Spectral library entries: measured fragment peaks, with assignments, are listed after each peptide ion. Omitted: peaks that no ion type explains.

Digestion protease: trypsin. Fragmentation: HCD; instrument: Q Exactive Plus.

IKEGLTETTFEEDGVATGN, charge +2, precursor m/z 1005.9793
(159.076,33) "TG internal",(171.112,16) "GL internal",(173.056,51) "y2-NH3",(173.092,37) "AT internal",(190.082,95) "y2",
(213.086,23) "TE-H2O internal",(215.139,18) "LT internal",(231.096,14) "TE internal",(258.144,20) "KE internal",(272.124,18) "DGV internal",
(273.120,17) "y3-H2O",(274.102,21) "y3-NH3",(277.118,23) "FE internal",(291.129,100) "y3",(300.155,14) "EGL internal",
(329.182,18) "GVAT internal",(343.162,25) "DGVA internal",(344.155,49) "y4-H2O",(362.167,63) "y4",(371.230,19) "b3",
(428.251,28) "b4",(444.210,28) "y5-NH3",(633.284,23) "y7",(771.422,29) "b7",(775.863,19) "b14^2+",
(776.365,23) "b14^2+ isotope",(872.465,24) "b8",(973.515,28) "b9",(1102.582,15) "b10-H2O",(1120.579,27) "b10",
(1231.612,14) "b11-H2O",(1249.622,48) "b11",(1378.672,36) "b12",(1493.700,24) "b13",(1550.725,31) "b14",
(1649.782,27) "b15",(1720.828,18) "b16"
Posterior probability: 99%

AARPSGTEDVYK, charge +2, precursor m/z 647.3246
(102.053,3) "E immonium",(112.085,3) "R-NH3 immonium",(115.085,5) "a2",(129.102,43) "y1-H2O",(130.084,22) "y1-NH3",
(136.075,42) "Y immonium",(143.081,4) "b2",(147.112,42) "y1",(148.114,2) "y1 isotope",(159.076,3) "GT internal",
(292.165,6) "y2-H2O",(299.182,12) "b3",(310.175,38) "y2",(409.243,10) "y3",(443.204,10) "b9^2+",
(638.322,4) "precursor-H2O^2+",(638.819,4) "precursor-H2O^2+ isotope",(641.335,3) "b7",(770.374,8) "b8",(885.402,100) "b9",
(956.482,3) "a10",(984.471,37) "b10",(995.465,7) "y9",(1119.540,13) "a11",(1147.536,17) "b11"
Posterior probability: 99%

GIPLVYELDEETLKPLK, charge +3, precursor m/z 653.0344
(136.075,100) "Y immonium",(143.117,59) "a2",(147.112,53) "y1",(171.112,24) "b2",(260.195,16) "y2",
(268.164,22) "b3",(310.211,33) "PLV internal",(357.248,36) "y3",(602.317,16) "PLVYE internal",(699.470,15) "y6",
(739.380,24) "y12^2+",(788.925,17) "y13^2+",(1072.587,23) "y9",(1185.668,18) "y10"
Posterior probability: 99%

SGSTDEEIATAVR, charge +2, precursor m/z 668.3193
(102.055,21) "E immonium",(145.060,30) "b2",(175.118,59) "y1",(214.081,16) "b3-H2O",(232.092,17) "b3",
(315.128,19) "b4-H2O",(345.222,21) "y3",(446.271,30) "y4",(517.307,100) "y5",(630.393,72) "y6",
(759.433,68) "y7",(870.458,13) "y8-H2O",(888.477,58) "y8",(1003.502,66) "y9",(1104.551,21) "y10"
Posterior probability: 99%

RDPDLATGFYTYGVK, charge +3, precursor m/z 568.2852
(120.080,100) "F immonium",(129.102,44) "y1-H2O",(130.086,20) "y1-NH3",(136.075,97) "Y immonium",(147.112,33) "y1",
(157.133,18) "LA-CO internal",(159.075,8) "TG internal",(185.128,29) "LA internal",(201.123,20) "DL-CO internal",(213.085,8) "DP internal",
(229.116,8) "DL internal",(272.133,13) "b2",(303.201,13) "y3",(326.170,9) "PDL internal",(352.156,8) "b3-NH3",
(376.190,8) "b7-H2O^2+",(404.699,9) "b8-H2O^2+",(466.265,18) "y4",(484.213,70) "b4",(597.296,57) "b5",
(640.338,12) "a6",(668.332,34) "b6",(730.375,33) "y6",(808.391,9) "b8-H2O",(826.400,14) "b8",
(877.443,17) "y7",(934.462,23) "y8",(1035.510,11) "y9"
Posterior probability: 99%